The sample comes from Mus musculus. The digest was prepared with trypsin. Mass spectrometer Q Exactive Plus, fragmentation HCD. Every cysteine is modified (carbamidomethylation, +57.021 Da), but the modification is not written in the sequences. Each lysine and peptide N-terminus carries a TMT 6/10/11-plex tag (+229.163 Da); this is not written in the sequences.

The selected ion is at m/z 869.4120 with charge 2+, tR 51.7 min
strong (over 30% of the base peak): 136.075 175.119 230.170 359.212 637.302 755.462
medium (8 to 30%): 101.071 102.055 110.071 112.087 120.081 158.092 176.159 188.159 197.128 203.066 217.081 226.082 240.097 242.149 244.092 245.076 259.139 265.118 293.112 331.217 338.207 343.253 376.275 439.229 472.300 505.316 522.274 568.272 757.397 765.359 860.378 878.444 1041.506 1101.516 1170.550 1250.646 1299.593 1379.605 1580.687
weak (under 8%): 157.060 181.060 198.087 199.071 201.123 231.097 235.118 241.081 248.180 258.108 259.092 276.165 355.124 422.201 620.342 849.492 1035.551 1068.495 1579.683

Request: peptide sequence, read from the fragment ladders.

The precursor at m/z 869.4120, charge 2+, has a neutral mass of 1736.809 Da.

The y ions, taken from the C-terminus, build up from water plus a proton (19.018):
y1 175.119: +156.101 = R
y2 276.165: +101.046 = T
y3 439.229: +163.064 = Y
y4 568.272: +129.043 = E
y6 860.378: +292.106 = possibly E + Y
y8 1101.516: +241.138 = possibly L/I + Q
y10 1379.605: +278.089 = possibly D + Y, or F + M, or M + M(+15.99)
The gap from the last y ion to the whole peptide (MH+) is 358.21, which corresponds to E with the terminal +229.16

Reading the b ions from the N-terminus, with a proton (1.007) as the start:
b1 359.212: +358.205 = E with the terminal +229.16
b2 522.274: +163.062 = Y
b3 637.302: +115.028 = D
b4 765.359: +128.057 = Q
b5 878.444: +113.085 = L/I
b6 1041.506: +163.062 = Y
b7 1170.550: +129.044 = E
b8 1299.593: +129.043 = E
Delta mass, final b ion to full peptide (MH+ minus water): 420.21 = residues not identified by this step

Match = EYDQLYEEYTR, mass (calc.) = 1736.810 Da. The masses do not tell L from I, so that choice is not read from the ladders.

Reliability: 0.99
Identified fragments: imm Q (101.071) | imm E (102.055) | imm R-NH3 (112.087) | imm Y (136.075) | y1-NH3 (158.092) | y1 (175.119) | whole tag (230.170) | int EE-CO (231.097) | int EE-H2O (241.081) | int QL (242.149) | int DQ (244.092) | int EE (259.092) | y2-NH3 (259.139) | int YT (265.118) | y2 (276.165) | int YE (293.112) | a1 (331.217) | b1 (359.212) | y3-NH3 (422.201) | y3 (439.229) | b2 (522.274) | y4 (568.272) | b3 (637.302) | b4 (765.359) | y6 (860.378) | b5 (878.444) | b6 (1041.506) | y8 (1101.516) | b7 (1170.550) | b8 (1299.593) | y10 (1379.605)